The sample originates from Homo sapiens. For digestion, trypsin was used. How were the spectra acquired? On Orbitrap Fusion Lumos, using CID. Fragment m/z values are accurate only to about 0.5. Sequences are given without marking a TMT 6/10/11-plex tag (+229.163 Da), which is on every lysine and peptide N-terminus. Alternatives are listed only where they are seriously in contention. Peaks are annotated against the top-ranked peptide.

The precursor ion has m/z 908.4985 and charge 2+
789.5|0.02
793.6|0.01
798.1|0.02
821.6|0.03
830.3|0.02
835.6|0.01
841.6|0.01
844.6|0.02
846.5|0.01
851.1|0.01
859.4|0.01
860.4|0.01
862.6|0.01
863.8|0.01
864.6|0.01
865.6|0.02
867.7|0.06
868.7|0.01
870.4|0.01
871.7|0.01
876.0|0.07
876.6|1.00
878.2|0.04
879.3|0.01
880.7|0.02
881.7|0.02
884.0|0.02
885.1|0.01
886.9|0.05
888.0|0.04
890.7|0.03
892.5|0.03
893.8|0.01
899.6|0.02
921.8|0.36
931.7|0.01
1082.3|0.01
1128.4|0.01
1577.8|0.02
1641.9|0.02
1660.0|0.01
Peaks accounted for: 821.6 y7; 881.7 b3 +M[Oxidation]KF; 1641.9 b10; 899.6 parent-H2O 2+
Ranking: {"M[Oxidation]KFNPFVTSDR": "90%"}
Modifications: oxidation on M1; Calculated monoisotopic mass: 1814.9755 Da; Precursor mass error: +3.8 ppm; Observed mass: 1814.982 Da